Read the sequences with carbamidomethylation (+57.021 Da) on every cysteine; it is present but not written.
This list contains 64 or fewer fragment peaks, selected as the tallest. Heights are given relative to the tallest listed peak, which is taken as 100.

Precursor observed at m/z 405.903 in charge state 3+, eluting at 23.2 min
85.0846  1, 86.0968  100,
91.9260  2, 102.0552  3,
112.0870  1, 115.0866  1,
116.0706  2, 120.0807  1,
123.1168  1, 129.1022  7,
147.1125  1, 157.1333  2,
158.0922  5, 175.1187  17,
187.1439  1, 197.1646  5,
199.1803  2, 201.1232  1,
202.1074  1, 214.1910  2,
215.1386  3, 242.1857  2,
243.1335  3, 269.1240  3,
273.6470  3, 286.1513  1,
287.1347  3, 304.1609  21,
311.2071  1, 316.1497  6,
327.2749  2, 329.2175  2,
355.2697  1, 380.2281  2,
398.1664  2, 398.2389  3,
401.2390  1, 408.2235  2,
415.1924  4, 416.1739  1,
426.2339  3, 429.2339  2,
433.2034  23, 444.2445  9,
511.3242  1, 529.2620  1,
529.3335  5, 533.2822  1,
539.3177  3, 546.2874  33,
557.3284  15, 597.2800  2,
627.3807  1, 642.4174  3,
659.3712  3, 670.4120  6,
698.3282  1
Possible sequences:
- KLSDLLLEER [99%]
PTMs: none | Molecular formula: C53H94N14O18 | Calculated monoisotopic mass: 1214.6871 Da | Bonds covered: 8 of 9 | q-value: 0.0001 | Source protein: Uncharacterized protein (Cthe_1212, A3DER5)
Ions assigned: 175.1187 -> y1 | 304.1609 -> y2 | 433.2034 -> y3 | 546.2874 -> y4 | 273.6470 -> y4²⁺ | 659.3712 -> y5 | 242.1857 -> b2 | 329.2175 -> b3 | 444.2445 -> b4 | 557.3284 -> b5 | 670.4120 -> b6 | 158.0922 -> y1-NH3 | 286.1513 -> y2-H2O | 287.1347 -> y2-NH3 | 415.1924 -> y3-H2O | 416.1739 -> y3-NH3 | 529.2620 -> y4-NH3 | 311.2071 -> b3-H2O | 426.2339 -> b4-H2O | 539.3177 -> b5-H2O | 214.1910 -> a2 | 529.3335 -> a5 | 642.4174 -> a6 | 201.1232 -> int LS | 215.1386 -> int LE-CO | 243.1335 -> int LE | 316.1497 -> int LSD | 429.2339 -> int LSDL | 86.0968 -> Imm-L/I | 102.0552 -> Imm-E | 112.0870 -> Imm-R-NH3

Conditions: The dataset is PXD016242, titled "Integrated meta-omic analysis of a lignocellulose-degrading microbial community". The sample: organism: SEM1b microbial consortium (Ruminiclostridium thermocellum, Coprothermobacter proteolyticus, Methanothermobacter thermautotrophicus and others); material: cells from culture; medium: spruce cellulose medium; time: 13 h. Enzymatic digestion was performed using trypsin. Mass spectrometer: Q Exactive. Fragmentation method: HCD.